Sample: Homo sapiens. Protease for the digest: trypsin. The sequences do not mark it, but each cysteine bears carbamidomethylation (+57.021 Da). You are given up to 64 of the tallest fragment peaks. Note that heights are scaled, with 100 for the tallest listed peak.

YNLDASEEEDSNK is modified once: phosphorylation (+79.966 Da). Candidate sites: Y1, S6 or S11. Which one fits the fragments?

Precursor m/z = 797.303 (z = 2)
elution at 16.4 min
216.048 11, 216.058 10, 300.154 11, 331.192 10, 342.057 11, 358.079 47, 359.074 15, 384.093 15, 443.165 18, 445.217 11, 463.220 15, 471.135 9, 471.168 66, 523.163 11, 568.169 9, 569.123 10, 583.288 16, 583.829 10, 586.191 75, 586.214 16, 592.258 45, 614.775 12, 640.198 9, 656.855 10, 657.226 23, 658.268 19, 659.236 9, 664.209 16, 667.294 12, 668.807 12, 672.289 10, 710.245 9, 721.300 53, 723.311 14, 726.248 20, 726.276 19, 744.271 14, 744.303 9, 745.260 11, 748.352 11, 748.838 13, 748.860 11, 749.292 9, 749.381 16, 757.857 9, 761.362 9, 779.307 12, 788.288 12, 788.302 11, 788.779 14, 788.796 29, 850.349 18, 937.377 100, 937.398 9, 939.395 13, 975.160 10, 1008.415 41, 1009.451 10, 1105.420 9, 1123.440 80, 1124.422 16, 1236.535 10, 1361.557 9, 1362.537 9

When tested against b4+ at 586.191, y8+ at 937.377 and y10+ at 1123.440, the placement at Y1 holds and the placement at S6 does not. Ion(s) b4+ at 586.191, y8+ at 937.377 and y10+ at 1123.440: match for Y1, no match for S11. Y(+79.97)NLDASEEEDSNK, modified at Y1.

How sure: 99%
Annotated peaks: internal LDA at 300.154; b2+ at 358.079; a3+ at 443.165; y4+ at 463.220; b3+ at 471.168; b4-H2O+ at 568.169; b4+ at 586.191; y5+ at 592.258; b5-NH3+ at 640.198; b5+ at 657.226; y6+ at 721.300; b6-H2O+ at 726.248; b6+ at 744.271; p-H2O++ at 788.302; p-NH3++ at 788.796; y7+ at 850.349; y8+ at 937.377; y9+ at 1008.415; y10-H2O+ at 1105.420; y10+ at 1123.440; y11+ at 1236.535